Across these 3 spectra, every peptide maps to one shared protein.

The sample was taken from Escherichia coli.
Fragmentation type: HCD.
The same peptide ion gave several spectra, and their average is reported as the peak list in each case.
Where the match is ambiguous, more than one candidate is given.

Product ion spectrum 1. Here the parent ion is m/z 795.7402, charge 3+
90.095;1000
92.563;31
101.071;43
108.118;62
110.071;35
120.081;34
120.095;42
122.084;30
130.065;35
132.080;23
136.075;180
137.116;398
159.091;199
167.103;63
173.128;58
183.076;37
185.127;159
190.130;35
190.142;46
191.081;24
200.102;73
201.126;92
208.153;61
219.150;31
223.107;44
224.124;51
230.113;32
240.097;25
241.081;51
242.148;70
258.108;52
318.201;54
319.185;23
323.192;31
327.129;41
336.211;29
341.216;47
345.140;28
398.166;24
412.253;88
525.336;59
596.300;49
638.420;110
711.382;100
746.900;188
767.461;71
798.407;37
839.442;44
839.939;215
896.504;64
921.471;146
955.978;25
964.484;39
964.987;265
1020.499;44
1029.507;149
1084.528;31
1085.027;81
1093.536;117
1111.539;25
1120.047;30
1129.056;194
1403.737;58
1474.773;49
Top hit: KAQESYWAGNSTR(+10)EELLAVGR(+10)
How sure: near certain
Matched peaks: 185.127 is y1, 242.148 is y2, 341.216 is y3, 412.253 is y4, 525.336 is y5, 638.420 is y6, 767.461 is y7, 896.504 is y8, 711.382 is y13++, 746.900 is y14++, 839.939 is y15++, 921.471 is y16++, 964.987 is y17++, 1029.507 is y18++, 1093.536 is y19++, 1129.056 is y20++, 1403.737 is y13-H2O, 1474.773 is y14-H2O, 955.978 is y17-H2O++, 1020.499 is y18-H2O++, 1084.528 is y19-H2O++, 1085.027 is y19-NH3++, 1120.047 is y20-H2O++, 200.102 is AQ internal, 230.113 is QE-CO internal, 240.097 is QE-H2O internal, 258.108 is QE internal, 327.129 is QES-H2O internal, 345.140 is QES internal, 101.071 is imm. Q, 136.075 is imm. Y, 159.091 is imm. W

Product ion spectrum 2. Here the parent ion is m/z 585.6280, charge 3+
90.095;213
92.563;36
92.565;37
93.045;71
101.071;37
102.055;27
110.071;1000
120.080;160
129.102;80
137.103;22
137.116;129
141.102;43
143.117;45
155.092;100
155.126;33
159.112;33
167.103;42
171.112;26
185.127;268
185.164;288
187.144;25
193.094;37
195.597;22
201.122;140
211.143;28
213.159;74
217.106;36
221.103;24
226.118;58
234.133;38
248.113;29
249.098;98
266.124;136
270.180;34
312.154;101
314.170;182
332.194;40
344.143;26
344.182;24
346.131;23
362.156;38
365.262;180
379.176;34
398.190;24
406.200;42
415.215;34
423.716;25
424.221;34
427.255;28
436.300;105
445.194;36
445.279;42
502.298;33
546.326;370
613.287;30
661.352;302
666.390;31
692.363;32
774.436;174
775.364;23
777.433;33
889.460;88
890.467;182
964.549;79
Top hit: HQNKDGSVDIDTLFR(+10)
How sure: near certain
Matched peaks: 185.127 is y1, 332.194 is y2, 445.279 is y3, 546.326 is y4, 661.352 is y5, 774.436 is y6, 889.460 is y7, 266.124 is b2, 248.113 is b2-H2O, 249.098 is b2-NH3, 362.156 is b3-H2O, 344.143 is DID internal, 415.215 is SVDI internal, 445.194 is DIDT internal, 101.071 is imm. Q, 110.071 is imm. H, 120.080 is imm. F

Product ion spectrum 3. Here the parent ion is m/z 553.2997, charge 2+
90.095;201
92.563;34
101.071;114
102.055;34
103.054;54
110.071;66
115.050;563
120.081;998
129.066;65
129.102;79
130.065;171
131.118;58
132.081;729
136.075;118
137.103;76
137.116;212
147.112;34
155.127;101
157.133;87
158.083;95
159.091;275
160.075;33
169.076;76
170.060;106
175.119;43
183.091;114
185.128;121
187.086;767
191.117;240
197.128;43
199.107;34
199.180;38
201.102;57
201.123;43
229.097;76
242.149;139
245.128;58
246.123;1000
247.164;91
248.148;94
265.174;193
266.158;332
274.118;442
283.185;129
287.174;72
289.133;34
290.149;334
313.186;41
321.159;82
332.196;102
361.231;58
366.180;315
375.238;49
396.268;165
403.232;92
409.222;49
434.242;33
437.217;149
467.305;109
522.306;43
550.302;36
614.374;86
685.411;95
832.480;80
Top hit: SWFAFALQK(+8)
How sure: near certain
Matched peaks: 155.127 is y1, 283.185 is y2, 396.268 is y3, 467.305 is y4, 614.374 is y5, 685.411 is y6, 832.480 is y7, 274.118 is b2, 137.116 is y1-H2O, 265.174 is y2-H2O, 266.158 is y2-NH3, 246.123 is a2, 290.149 is AFA internal, 313.186 is ALQ internal, 332.196 is FAL internal, 366.180 is FAF internal, 403.232 is AFAL internal, 437.217 is FAFA internal, 101.071 is imm. Q, 120.081 is imm. F, 159.091 is imm. W

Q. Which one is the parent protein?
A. 5-methyltetrahydropteroyltriglutamate--homocysteine methyltransferase (metE, P25665).

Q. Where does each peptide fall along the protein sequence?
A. KAQESYWAGNSTREELLAVGR (21-41), HQNKDGSVDIDTLFR (84-98), SWFAFALQK (344-352).

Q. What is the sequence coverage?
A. Coverage 6% (45/753 residues).